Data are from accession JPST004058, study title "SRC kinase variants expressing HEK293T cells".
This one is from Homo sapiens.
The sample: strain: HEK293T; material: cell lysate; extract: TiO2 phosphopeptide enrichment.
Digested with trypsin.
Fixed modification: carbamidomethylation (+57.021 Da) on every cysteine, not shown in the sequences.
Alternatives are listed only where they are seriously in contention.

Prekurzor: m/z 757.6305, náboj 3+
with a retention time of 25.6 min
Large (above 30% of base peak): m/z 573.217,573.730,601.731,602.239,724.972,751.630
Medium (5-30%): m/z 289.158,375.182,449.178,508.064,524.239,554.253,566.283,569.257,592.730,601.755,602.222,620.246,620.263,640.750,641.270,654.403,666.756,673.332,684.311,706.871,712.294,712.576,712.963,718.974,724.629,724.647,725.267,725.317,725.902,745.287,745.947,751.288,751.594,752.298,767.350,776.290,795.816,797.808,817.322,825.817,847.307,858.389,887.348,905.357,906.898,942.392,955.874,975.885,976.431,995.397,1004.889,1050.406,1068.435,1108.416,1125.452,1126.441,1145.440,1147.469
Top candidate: DFQEY[Phospho]VEPGEDFPAS[Phospho]PQR 0.40 or NMGGPYGGGNYGPGGS[Phospho]GGSGGYGGR with an M+1 precursor 0.20 or something unlisted 0.40
More than one sequence is compatible with the scan.
Identified fragments, assuming the first: 620.263 [y(5)-18], 724.972 [p-98^3], 751.630 [p-18^3], 1004.889 [y(16)^2], 1126.441 [y(9)], 1145.440 [b(9)]